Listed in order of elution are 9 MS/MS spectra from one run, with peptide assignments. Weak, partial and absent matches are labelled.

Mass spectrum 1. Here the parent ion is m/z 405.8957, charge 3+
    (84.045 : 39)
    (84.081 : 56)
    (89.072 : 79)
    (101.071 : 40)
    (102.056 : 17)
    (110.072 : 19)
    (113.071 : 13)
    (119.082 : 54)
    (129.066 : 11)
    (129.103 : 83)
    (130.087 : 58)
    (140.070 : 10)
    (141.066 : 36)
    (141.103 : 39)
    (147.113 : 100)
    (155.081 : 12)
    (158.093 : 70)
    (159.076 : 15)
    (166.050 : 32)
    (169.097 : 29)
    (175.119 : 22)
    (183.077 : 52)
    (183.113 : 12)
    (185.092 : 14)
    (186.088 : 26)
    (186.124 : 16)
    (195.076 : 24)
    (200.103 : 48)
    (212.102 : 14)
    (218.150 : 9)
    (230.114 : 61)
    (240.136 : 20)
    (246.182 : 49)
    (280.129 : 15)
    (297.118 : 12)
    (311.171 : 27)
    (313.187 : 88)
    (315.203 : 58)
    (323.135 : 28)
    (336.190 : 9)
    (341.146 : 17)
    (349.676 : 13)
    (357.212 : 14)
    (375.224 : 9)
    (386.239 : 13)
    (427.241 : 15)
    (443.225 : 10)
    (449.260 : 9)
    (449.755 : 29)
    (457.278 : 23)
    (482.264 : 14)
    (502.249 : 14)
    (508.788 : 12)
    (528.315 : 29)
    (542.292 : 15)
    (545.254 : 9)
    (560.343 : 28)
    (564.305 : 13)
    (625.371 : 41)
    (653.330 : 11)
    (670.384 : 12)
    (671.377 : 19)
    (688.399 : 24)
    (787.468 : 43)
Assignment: AQTQVQK[+57.0215]EVK [75%]; none of these [25%]
Assigned peaks: 84.045 = imm. E-H2O; 84.081 = imm. K-NH3; 101.071 = imm. Q; 102.056 = imm. E; 129.103 = y1-H2O; 130.087 = y1-NH3; 147.113 = y1; 183.077 = b2-NH3; 200.103 = b2; 246.182 = y2; 336.190 = y5-NH3++; 357.212 = y3-H2O; 375.224 = y3; 443.225 = internal QK[+57.0215]E; 449.260 = y7-H2O++; 449.755 = y7-NH3++; 508.788 = y8++; 542.292 = internal VQK[+57.0215]E; 560.343 = y4; 564.305 = y9-NH3++; 670.384 = y5-H2O; 671.377 = y5-NH3; 688.399 = y5; 787.468 = y6

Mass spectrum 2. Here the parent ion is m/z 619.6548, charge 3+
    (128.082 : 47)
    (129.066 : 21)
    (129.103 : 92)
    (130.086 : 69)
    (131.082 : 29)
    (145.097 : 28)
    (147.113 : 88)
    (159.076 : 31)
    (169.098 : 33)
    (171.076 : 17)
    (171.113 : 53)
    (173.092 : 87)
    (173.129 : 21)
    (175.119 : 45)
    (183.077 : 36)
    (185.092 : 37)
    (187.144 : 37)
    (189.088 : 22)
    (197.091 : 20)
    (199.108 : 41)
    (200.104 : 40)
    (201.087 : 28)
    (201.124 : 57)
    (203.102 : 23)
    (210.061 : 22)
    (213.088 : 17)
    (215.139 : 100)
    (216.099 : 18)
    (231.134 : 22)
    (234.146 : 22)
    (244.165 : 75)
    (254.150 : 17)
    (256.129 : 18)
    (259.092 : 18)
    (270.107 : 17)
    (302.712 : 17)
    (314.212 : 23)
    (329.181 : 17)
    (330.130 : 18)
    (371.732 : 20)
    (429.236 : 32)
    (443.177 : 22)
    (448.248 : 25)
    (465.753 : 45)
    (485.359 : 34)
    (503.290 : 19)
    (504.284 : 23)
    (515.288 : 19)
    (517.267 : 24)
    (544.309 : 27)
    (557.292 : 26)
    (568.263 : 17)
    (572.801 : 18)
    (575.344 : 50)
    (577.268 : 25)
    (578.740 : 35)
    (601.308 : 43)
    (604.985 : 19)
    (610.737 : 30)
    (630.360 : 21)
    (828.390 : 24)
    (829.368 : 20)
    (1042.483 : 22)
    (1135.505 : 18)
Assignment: TRATSIK[+57.0215]DVDQHEATK [75%]; none of these [25%]
Assigned peaks: 129.103 = y1-H2O; 130.086 = y1-NH3; 147.113 = y1; 231.134 = y2-NH3; 448.248 = y4; 465.753 = b8++; 515.288 = b9++; 517.267 = b5; 568.263 = y5-NH3; 572.801 = b10++; 630.360 = b6; 828.390 = y7; 1042.483 = y9

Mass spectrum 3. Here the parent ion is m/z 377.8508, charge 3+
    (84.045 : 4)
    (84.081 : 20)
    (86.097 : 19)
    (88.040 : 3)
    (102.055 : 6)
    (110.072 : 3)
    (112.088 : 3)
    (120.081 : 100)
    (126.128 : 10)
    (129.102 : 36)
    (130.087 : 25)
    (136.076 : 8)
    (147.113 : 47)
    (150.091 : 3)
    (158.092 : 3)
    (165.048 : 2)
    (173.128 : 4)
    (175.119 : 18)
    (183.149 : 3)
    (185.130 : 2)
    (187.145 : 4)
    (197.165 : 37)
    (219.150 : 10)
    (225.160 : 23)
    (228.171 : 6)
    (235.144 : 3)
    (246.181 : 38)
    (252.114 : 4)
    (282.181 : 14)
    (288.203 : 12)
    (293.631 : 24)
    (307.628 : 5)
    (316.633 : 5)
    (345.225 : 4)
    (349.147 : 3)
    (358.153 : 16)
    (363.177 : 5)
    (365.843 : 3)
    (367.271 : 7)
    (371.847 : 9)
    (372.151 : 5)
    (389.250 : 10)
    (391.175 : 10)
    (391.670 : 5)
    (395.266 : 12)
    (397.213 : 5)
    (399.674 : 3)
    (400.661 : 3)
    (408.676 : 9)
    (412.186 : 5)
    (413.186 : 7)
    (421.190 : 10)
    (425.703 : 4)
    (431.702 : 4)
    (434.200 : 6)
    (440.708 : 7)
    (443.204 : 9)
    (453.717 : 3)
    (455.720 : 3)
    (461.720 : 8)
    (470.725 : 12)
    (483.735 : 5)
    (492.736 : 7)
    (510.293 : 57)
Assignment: FVSLEETIR + a calcium ion in place of two protons (+37.947 Da) (site open) [40%]; none of these [60%]
Assigned peaks: 84.045 = imm. E-H2O; 86.097 = imm. L/I; 102.055 = imm. E; 112.088 = imm. R-NH3; 120.081 = imm. F; 158.092 = y1-NH3; 175.119 = y1; 219.150 = a2; 288.203 = y2; 371.847 = precursor-H2O+++; 389.250 = y3; 391.175 = y6-NH3++; 434.200 = y7-H2O++; 443.204 = y7++; 483.735 = y8-H2O++; 492.736 = y8++

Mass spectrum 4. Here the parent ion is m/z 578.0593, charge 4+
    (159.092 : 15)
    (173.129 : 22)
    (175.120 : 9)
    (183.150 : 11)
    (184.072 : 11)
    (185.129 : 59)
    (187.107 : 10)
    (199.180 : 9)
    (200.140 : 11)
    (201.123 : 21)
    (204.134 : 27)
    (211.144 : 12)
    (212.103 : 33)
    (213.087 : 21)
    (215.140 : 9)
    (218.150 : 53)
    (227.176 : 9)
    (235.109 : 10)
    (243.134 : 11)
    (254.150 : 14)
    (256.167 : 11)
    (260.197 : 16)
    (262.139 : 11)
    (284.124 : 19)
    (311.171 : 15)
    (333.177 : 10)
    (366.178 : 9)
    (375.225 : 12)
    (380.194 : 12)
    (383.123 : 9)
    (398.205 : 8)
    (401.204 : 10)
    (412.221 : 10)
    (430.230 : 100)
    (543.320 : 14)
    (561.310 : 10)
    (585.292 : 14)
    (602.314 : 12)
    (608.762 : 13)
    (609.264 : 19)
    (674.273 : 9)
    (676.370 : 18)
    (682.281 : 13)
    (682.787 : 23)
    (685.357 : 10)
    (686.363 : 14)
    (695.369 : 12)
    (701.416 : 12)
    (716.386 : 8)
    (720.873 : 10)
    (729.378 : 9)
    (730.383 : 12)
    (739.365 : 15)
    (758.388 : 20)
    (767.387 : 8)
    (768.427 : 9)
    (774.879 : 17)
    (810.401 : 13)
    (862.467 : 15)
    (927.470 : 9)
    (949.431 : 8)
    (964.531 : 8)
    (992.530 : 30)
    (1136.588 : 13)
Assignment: GSGVQVIRDSHPNVSVVFPDAK with an M+1 precursor [90%]
PTMs: none | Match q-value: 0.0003
Assigned peaks: 184.072 = b3-H2O; 200.140 = y2-H2O; 201.123 = y2-NH3; 218.150 = y2; 284.124 = internal PDA; 311.171 = internal PNV; 333.177 = y3; 398.205 = internal PNVS; 412.221 = y4-H2O; 430.230 = y4; 676.370 = y6; 758.388 = b15-H2O++; 767.387 = b15++; 862.467 = y8; 1136.588 = b11

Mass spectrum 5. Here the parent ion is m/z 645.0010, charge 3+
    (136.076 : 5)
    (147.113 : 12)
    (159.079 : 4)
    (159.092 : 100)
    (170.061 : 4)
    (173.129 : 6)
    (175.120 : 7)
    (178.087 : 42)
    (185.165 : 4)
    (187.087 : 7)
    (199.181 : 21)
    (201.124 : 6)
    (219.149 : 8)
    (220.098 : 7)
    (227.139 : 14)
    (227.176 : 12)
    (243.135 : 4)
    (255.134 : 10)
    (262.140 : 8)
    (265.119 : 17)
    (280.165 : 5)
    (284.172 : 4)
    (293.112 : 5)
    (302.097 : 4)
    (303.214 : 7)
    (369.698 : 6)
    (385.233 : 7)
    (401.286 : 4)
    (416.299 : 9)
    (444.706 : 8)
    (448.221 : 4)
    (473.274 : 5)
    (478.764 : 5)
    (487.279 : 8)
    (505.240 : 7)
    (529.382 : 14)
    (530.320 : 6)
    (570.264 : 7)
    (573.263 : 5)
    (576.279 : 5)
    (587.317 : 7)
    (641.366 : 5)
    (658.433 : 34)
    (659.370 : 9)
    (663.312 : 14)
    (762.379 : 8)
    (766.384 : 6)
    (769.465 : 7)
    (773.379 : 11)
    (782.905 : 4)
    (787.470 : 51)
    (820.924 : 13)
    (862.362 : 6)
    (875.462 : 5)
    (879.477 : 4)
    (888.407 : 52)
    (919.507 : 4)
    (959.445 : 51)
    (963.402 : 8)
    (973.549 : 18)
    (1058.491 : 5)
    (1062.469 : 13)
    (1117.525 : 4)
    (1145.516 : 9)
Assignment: TTREVADDAWEELLRK with an M+1 precursor [99%]
PTMs: none | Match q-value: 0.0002
Assigned peaks: 147.113 = y1; 159.092 = imm. W; 199.181 = internal LL-CO; 227.176 = internal LL; 243.135 = internal EL; 302.097 = internal ADD; 303.214 = y2; 385.233 = y6-H2O++; 416.299 = y3; 444.706 = b8++; 478.764 = y7-NH3++; 487.279 = y7++; 529.382 = y4; 573.263 = b10++; 587.317 = b5; 658.433 = y5; 769.465 = y6-H2O; 773.379 = b7; 787.470 = y6; 888.407 = b8; 959.445 = b9; 973.549 = y7; 1117.525 = a10; 1145.516 = b10

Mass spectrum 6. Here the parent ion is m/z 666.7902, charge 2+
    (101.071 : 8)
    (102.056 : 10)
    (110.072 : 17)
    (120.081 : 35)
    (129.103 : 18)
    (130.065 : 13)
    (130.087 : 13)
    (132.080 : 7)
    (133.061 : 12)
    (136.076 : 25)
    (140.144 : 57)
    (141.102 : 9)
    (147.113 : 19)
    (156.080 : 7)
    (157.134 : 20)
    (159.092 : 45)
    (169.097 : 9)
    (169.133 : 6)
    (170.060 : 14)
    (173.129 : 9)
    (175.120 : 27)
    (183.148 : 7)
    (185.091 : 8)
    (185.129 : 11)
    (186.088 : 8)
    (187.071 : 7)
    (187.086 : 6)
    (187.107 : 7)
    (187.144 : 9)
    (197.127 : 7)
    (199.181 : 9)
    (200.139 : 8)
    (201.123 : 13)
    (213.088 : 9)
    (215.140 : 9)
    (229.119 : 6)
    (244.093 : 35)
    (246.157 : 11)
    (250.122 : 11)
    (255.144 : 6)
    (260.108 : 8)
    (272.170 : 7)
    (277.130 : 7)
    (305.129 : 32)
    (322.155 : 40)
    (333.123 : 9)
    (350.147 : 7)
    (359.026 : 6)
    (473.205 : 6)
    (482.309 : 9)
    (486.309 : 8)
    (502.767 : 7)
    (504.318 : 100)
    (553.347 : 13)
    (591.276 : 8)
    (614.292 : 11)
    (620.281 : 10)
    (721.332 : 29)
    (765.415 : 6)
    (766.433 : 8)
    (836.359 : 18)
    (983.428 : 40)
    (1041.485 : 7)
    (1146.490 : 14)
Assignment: WYFDTC[+57.0215]VN[+0.9840]AR [90%]
PTMs: carbamidomethylation on C6 and deamidation on N8 | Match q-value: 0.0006
Assigned peaks: 120.081 = imm. F; 136.076 = imm. Y; 159.092 = imm. W; 175.120 = y1; 246.157 = y2; 322.155 = a2; 350.147 = b2; 620.281 = y5; 721.332 = y6; 836.359 = y7; 983.428 = y8; 1146.490 = y9

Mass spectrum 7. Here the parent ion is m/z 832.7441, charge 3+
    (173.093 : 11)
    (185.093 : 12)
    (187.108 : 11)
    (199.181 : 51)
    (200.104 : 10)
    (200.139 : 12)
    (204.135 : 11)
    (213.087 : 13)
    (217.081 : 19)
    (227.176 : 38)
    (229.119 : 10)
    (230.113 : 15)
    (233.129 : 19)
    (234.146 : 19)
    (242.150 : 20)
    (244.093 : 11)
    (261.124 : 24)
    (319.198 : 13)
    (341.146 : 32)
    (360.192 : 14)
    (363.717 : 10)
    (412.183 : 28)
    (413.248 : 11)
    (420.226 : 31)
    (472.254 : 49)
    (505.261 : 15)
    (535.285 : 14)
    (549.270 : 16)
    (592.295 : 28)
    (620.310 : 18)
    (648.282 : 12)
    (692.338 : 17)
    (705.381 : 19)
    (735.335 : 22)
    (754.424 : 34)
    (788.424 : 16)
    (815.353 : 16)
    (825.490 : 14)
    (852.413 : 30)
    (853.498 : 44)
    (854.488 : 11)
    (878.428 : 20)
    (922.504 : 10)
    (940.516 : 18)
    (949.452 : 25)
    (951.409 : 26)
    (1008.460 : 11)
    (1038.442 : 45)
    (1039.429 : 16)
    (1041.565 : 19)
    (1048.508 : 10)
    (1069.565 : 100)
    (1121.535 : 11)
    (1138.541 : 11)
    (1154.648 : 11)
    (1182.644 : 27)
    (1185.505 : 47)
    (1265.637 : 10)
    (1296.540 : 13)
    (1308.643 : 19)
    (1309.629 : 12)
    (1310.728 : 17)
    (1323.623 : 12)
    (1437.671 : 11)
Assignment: AQIRN[+0.9840]GLVSEIQFSSEDAEWSK with an M+1 precursor [90%]
PTMs: deamidation on N5
Assigned peaks: 200.104 = b2; 234.146 = y2; 420.226 = y3; 535.285 = b10++; 549.270 = y4; 620.310 = y5; 648.282 = y11-H2O++; 735.335 = y6; 754.424 = b7; 853.498 = b8; 922.504 = b9-H2O; 940.516 = b9; 951.409 = y8; 1038.442 = y9; 1069.565 = b10; 1182.644 = b11; 1185.505 = y10; 1296.540 = y11-NH3; 1310.728 = b12

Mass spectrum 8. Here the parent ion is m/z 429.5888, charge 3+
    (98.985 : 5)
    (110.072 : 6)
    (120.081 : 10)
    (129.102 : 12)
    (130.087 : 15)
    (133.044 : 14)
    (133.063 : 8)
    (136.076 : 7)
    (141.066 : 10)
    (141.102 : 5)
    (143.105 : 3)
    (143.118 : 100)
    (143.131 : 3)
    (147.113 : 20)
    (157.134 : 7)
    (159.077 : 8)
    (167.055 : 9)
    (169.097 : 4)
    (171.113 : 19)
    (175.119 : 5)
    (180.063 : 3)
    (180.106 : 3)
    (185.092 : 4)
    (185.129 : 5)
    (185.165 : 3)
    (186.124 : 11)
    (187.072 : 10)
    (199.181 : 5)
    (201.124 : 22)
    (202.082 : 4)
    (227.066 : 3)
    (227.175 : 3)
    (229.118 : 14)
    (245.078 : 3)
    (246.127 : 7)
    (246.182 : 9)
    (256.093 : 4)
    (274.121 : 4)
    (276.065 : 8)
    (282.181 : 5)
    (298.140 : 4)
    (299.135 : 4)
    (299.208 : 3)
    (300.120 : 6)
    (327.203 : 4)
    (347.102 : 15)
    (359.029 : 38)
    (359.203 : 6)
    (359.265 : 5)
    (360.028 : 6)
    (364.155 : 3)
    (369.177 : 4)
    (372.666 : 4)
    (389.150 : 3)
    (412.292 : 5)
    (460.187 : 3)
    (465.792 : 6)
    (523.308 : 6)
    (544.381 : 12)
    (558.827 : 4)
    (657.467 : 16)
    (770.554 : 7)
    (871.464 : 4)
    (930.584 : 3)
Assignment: GLADC[+57.0215]LIK[+57.0215]IVK [75%]; none of these [25%]
Assigned peaks: 129.102 = y1-H2O; 130.087 = y1-NH3; 133.044 = imm. C(cam); 143.118 = a2; 147.113 = y1; 171.113 = b2; 246.182 = y2; 347.102 = internal ADC[+57.0215]; 359.265 = y3; 389.150 = internal DC[+57.0215]L; 412.292 = internal LIK[+57.0215]; 460.187 = internal LADC[+57.0215]; 465.792 = y7++; 523.308 = y8++; 544.381 = y4; 558.827 = y9++; 657.467 = y5; 770.554 = y6; 930.584 = y7

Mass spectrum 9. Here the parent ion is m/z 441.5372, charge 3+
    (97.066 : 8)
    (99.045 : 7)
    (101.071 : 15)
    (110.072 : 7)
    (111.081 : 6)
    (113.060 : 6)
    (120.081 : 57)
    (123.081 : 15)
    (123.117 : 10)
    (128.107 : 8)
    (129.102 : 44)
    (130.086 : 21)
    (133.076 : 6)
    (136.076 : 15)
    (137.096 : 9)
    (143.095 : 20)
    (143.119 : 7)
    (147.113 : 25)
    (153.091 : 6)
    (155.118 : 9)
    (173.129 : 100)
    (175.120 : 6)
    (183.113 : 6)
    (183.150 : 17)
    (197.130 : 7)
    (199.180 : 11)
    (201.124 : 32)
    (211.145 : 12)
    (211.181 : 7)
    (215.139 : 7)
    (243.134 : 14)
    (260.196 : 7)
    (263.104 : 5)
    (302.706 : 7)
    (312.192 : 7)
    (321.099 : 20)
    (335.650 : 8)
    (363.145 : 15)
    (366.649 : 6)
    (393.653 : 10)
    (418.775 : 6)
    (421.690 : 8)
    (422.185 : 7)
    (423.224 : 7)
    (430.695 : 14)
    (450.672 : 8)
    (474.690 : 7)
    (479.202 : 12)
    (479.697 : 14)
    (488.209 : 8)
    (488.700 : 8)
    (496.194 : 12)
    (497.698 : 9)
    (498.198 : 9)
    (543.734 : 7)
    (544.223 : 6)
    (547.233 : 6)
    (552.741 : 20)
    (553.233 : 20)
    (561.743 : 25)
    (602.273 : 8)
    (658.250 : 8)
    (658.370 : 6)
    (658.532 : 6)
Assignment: TVFDAVDNYLK with a calcium ion in place of two protons (+37.947 Da) (unlocalised) [90%]
Assigned peaks: 120.081 = imm. F; 129.102 = y1-H2O; 130.086 = y1-NH3; 136.076 = imm. Y; 147.113 = y1; 173.129 = a2; 183.113 = b2-H2O; 201.124 = b2; 260.196 = y2; 263.104 = internal FD; 421.690 = y7-H2O++; 422.185 = y7-NH3++; 430.695 = y7++; 479.202 = y8-H2O++; 479.697 = y8-NH3++; 488.209 = y8++; 552.741 = y9-H2O++; 553.233 = y9-NH3++; 561.743 = y9++; 602.273 = y10-H2O++

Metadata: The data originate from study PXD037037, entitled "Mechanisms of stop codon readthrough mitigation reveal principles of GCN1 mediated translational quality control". Species listed for the study: Caenorhabditis elegans and Homo sapiens. The study examines how metazoan cells clear proteins made by stop codon readthrough into the 3′UTR, involving the BAG6 chaperone complex and the ribosome collision sensor GCN1. Proteomics covers affinity pull-downs (GFP-Trap interactome and mRNA pull-down of a YFP reporter) from C. elegans and samples from human HEK293 cells. Proteins were proteolysed with trypsin. For these measurements the instrument was Q Exactive HF and fragmentation was done by HCD.